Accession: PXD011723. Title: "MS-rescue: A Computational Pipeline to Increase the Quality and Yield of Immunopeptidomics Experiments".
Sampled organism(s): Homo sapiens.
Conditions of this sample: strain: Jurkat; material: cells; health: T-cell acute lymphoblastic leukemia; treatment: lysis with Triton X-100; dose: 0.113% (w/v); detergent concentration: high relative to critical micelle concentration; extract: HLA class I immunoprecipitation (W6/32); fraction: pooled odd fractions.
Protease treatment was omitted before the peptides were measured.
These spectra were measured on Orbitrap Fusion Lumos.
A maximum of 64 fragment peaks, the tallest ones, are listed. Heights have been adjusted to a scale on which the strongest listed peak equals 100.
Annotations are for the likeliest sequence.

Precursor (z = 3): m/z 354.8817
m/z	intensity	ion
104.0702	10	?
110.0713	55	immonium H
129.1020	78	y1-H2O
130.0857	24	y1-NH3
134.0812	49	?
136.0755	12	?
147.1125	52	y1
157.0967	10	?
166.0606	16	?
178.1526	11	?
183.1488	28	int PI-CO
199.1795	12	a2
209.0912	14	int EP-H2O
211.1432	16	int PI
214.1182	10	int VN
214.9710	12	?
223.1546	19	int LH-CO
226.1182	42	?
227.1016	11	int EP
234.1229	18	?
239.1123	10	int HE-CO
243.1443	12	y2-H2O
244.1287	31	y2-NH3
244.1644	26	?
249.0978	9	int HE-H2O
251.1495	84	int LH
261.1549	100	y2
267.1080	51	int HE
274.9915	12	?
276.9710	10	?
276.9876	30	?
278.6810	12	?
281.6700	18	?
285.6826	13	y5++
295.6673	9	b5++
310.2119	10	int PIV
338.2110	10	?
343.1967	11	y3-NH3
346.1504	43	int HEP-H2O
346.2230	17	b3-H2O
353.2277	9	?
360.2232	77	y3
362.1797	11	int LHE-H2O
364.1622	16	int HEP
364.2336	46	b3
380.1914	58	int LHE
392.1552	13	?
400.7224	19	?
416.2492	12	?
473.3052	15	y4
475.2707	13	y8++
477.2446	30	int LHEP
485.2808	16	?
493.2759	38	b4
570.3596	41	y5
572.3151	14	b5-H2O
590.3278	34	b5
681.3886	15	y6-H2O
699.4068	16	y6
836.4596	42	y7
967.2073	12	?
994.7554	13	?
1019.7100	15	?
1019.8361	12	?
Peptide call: LLHEPIVNK
How sure: almost certain, 99%
Mods: none; Elemental formula: C49H83N13O13; Bond coverage: 8 of 8; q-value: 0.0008; Species: Homo sapiens; Measured neutral mass: 1061.623 Da